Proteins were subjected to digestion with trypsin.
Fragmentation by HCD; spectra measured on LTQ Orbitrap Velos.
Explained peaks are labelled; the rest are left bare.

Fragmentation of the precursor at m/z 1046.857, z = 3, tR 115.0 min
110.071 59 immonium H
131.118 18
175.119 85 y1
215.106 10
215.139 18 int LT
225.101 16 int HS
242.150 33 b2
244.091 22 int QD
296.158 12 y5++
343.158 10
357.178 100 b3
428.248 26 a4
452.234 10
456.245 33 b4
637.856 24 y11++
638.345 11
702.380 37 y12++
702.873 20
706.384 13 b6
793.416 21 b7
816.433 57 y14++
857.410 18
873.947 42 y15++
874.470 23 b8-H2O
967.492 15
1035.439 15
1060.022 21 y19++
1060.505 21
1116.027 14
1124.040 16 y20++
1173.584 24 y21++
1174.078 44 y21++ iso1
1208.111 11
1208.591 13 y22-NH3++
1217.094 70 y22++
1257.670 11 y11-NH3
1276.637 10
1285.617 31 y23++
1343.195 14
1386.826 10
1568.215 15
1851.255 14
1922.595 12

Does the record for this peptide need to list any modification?
No, there is none to report.

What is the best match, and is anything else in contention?
1. LQDVLHSVQGEADDLDEARELTLSTIDR | 99%